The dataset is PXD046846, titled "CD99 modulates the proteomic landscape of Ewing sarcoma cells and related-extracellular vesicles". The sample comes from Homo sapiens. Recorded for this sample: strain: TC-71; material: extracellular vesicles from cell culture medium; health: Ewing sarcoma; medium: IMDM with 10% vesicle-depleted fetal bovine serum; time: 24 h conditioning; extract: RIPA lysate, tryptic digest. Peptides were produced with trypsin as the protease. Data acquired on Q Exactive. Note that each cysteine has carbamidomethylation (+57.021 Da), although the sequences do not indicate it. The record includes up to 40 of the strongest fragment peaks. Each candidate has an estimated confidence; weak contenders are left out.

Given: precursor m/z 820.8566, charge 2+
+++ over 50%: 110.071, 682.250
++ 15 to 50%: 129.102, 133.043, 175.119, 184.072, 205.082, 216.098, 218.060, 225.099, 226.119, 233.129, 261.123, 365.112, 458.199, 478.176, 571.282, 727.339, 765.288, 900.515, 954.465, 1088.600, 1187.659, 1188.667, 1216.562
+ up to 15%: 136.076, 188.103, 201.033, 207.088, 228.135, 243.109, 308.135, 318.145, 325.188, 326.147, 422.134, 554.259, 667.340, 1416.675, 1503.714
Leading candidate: NTQNLLQM[Oxidation]PYGCGE
Chance of being right: 99%
Mods: oxidation on M8 | Chemical formula: C67H105N19O25S2 | Explained intensity: 42% | Bond coverage: 7 of 13 | Cleavage: one end was not made by the enzyme
Interpreted peaks:
133.043  immonium C(cam)
136.076  immonium Y
188.103  a2
205.082  y2
216.098  b2
318.145  int. PYG
326.147  b3-H2O
365.112  y3
422.134  y4
458.199  b4
478.176  int. PYGC
554.259  b5-NH3
571.282  b5
667.340  b6-NH3
682.250  y6
765.288  y7-CH4SO